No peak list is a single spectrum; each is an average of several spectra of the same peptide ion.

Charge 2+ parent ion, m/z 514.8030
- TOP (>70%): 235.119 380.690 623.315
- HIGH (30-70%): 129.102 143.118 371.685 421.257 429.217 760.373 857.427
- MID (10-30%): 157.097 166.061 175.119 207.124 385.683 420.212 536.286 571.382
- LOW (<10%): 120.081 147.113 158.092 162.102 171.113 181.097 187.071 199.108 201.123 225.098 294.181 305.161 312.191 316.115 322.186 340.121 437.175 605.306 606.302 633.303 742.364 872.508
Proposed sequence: GVDSVPTLLK (prob. 90%)
Monoisotopic mass: 1027.5914 Da
Bonds covered: 3 of 9
Source protein: Uncharacterized protein YbjD (ybjD, P75828)
Taxon: Escherichia coli
Identified fragments: 129.102 a2+ | 147.113 y1+ | 157.097 b2+ | 571.382 y5+ | 872.508 y8+

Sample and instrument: The biological material was derived from Escherichia coli. For these spectra the fragmentation method was HCD.